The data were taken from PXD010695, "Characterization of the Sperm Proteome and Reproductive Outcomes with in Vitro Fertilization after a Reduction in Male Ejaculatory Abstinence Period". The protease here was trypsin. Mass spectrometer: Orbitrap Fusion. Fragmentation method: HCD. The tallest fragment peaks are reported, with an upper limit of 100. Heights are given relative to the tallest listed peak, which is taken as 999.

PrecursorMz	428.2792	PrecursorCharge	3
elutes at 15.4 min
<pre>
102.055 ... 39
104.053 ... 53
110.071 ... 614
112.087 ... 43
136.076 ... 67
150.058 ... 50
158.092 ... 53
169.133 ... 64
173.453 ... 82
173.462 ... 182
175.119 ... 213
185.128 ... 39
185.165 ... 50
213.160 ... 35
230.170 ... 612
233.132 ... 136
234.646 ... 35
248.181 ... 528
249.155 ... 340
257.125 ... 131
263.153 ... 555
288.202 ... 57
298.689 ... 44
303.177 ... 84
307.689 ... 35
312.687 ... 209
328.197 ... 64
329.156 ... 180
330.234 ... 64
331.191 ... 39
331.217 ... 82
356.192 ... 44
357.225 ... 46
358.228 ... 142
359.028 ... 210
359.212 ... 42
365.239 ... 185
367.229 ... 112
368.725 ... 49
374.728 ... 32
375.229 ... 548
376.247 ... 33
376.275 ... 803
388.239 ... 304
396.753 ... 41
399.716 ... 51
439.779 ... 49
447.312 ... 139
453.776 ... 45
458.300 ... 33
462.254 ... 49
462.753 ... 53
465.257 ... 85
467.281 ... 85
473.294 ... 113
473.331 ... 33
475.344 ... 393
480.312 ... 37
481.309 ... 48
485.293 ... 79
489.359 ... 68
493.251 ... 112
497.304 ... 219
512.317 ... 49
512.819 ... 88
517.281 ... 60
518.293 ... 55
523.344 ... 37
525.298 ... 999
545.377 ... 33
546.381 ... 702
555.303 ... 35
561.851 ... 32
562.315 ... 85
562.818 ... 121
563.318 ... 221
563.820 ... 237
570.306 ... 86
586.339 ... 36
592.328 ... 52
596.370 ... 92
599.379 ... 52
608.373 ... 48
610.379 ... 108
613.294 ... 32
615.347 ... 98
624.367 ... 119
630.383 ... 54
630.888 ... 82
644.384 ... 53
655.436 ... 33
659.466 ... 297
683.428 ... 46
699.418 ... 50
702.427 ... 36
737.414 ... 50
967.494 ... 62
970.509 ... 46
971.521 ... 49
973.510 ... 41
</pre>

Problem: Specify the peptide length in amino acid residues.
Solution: It has 8 residues.

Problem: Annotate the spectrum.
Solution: {"525.298": "b3", "376.275": "y1", "546.381": "y3", "110.071": "imm H", "230.170": "cleaved tag", "263.153": "b3(2+)", "475.344": "y2", "388.239": "b2", "659.466": "y4", "497.304": "a3", "312.687": "b4(2+)", "624.367": "b4", "596.370": "a4", "331.217": "b1", "330.234": "y4(2+)", "185.165": "int(VI-28)", "185.128": "int(IA)", "213.160": "int(VI)"}

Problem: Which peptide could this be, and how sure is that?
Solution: {"[+229.1629]-TGHVIAVK[+229.1629]": 0.99}

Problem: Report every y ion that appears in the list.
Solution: y1, y2, y3 and y4.

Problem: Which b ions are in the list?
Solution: b1, b2, b3 and b4.

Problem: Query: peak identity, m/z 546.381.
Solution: That's y3 at m/z 546.381, in other words the last 3 residues (AVK), charge 1+.

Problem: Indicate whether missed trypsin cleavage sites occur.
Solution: Zero.